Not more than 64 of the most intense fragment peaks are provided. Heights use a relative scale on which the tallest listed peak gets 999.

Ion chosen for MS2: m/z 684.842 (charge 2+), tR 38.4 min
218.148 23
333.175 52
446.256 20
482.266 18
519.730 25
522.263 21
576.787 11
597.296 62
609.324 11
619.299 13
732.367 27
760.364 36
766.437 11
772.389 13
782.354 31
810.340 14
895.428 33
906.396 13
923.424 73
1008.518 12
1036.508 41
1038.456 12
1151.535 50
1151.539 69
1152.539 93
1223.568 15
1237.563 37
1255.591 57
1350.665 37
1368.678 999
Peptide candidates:
- LPDRDYYLDAK [99%]
Chemical formula: C62H93N15O20 | Calculated mass: 1367.6721 Da | Explained intensity: 84% | Bonds covered: 8 of 10 | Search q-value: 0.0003 | Organism: Caulobacter vibrioides | Order not fixed by the main ion series: P2-D3, A10-K11
Ion assignments:
218.15  y2
333.18  y3
446.26  y4
609.32  y5
772.39  y6
522.26  y8^2
1255.59  y10
482.27  b4
597.30  b5
760.36  b6
923.42  b7
1036.51  b8
1151.54  b9
1237.56  y10-H2O
619.30  y10-H2O^2
906.40  b7-NH3
732.37  a6
895.43  a7
1008.52  a8
1368.68  prec
810.34  internal PDRDYY

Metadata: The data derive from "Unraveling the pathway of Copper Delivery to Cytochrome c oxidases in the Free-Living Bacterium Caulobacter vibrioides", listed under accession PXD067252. Sample from Caulobacter vibrioides NA1000. Washed cell pellets lysed by pressure disruption with 0.01% SDS; FASP with DTT/iodoacetamide and overnight trypsin digestion; nanoElute C18 25 cm nano-LC coupled to timsTOF Pro, DDA-PASEF, Mascot search. Digestion was done with trypsin. Data acquired on timsTOF Pro.